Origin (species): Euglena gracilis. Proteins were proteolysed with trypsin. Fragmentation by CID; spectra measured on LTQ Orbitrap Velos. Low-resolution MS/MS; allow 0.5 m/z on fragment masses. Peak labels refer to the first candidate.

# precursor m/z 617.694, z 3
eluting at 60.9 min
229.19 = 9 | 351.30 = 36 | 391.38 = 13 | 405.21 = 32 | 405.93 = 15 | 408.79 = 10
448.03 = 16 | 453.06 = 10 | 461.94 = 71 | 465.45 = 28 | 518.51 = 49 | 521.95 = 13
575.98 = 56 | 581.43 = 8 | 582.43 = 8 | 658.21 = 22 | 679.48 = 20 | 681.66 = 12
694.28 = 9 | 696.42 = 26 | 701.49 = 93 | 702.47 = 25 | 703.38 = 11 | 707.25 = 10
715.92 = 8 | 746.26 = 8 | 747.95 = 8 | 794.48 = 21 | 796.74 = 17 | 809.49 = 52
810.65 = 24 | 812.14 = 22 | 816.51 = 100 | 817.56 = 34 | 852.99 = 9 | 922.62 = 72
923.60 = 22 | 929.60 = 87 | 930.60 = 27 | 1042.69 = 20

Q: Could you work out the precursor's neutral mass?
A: Applying (m/z − 1.00728) × 3 yields 1850.060 Da.

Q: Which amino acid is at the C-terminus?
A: Lysine (K)

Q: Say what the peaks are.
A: y8 816.51; y7 701.49; y9 929.60; b8 922.62; b8(2+) 461.94; b10(2+) 575.98; b7 809.49; b9(2+) 518.51; y7(2+) 351.30; y8 M+1 817.56; b7(2+) 405.21; y9(2+) 465.45; y9 M+1 930.60; b6 696.42; y7 M+1 702.47; b7 M+1 810.65; y15(2+) 812.14; b8 M+1 923.60; b6-NH3 679.48; y10 1042.69; b15(2+) 796.74; y10(2+) 521.95; y8(2+) 408.79; b8-H2O(2+) 453.06; b16(2+) 852.99; b2 229.19; y14(2+) 747.95; b5 582.43

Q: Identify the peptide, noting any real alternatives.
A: DIKPQNLLIDPSTGVLK
Estimated probability: 99%